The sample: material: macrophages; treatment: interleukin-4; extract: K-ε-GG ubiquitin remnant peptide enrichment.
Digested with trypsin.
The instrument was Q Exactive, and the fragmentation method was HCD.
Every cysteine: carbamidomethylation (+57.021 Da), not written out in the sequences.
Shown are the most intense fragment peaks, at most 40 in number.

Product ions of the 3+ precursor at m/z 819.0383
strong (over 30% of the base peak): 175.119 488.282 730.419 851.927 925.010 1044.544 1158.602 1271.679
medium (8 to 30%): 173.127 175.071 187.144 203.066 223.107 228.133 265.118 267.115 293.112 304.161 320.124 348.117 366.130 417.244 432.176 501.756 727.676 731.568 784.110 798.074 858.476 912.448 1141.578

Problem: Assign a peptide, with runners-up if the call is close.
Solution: DSYEEESTDQINWQK[GG]ALER
ID confidence: 99%

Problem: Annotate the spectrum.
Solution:
m/z 175.071: a2
m/z 175.119: y1
m/z 203.066: b2
m/z 228.133: int(IN)
m/z 265.118: int(YE-28)
m/z 293.112: int(YE)
m/z 304.161: y2
m/z 348.117: b3-18
m/z 366.130: b3
m/z 417.244: y3
m/z 488.282: y4
m/z 730.419: y5
m/z 851.927: y13^2+
m/z 858.476: y6
m/z 1141.578: y8-17
m/z 1158.602: y8
m/z 1271.679: y9